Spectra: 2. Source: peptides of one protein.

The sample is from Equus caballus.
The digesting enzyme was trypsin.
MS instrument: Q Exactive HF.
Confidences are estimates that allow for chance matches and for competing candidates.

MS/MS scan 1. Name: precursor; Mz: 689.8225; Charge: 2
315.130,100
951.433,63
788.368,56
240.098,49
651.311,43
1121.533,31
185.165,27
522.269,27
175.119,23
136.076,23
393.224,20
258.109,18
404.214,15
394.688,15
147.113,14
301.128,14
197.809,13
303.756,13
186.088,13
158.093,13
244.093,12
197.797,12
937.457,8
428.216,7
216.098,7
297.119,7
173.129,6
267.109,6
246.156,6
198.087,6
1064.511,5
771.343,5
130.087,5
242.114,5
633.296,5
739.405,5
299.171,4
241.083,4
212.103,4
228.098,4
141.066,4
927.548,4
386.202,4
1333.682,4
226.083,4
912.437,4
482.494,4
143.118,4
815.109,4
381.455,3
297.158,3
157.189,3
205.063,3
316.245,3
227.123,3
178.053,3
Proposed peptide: (ac)-SQGLYHEEFAR (confidence 99%)
Assignments:
m/z 136.076: immonium Y
m/z 158.093: y1-NH3
m/z 175.119: y1
m/z 186.088: QG internal
m/z 240.098: b2-H2O
m/z 241.083: b2-NH3
m/z 246.156: y2
m/z 258.109: b2
m/z 267.109: HE internal
m/z 297.119: b3-H2O
m/z 299.171: QGL internal
m/z 301.128: YH internal
m/z 315.130: b3
m/z 393.224: y3
m/z 394.688: y6++
m/z 428.216: b4
m/z 522.269: y4
m/z 633.296: y5-H2O
m/z 651.311: y5
m/z 771.343: y6-NH3
m/z 788.368: y6
m/z 951.433: y7
m/z 1064.511: y8
m/z 1121.533: y9

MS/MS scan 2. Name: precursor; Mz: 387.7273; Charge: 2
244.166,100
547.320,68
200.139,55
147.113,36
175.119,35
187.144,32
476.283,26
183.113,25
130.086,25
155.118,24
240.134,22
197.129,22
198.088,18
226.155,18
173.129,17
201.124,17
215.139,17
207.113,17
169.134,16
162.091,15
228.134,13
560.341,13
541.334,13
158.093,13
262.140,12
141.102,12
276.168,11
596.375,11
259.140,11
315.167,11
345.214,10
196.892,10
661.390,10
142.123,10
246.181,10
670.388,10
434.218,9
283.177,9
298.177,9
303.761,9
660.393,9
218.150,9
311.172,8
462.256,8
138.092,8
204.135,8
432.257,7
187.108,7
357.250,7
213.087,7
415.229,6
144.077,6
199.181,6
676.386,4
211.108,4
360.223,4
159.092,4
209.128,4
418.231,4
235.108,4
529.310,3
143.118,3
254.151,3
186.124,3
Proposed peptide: NLASITR (confidence 95%)
Assignments:
m/z 158.093: y1-NH3
m/z 175.119: y1
m/z 200.139: a2
m/z 211.108: b2-NH3
m/z 228.134: b2
m/z 259.140: y2-NH3
m/z 276.168: y2
m/z 476.283: y4
m/z 529.310: y5-H2O
m/z 547.320: y5

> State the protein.
Scinderin (SCIN, A0A3Q2KS36).

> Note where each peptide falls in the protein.
SQGLYHEEFAR (2-12), NLASITR (518-524).

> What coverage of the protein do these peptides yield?
They cover 3% of the protein, 18 of its 714 residues.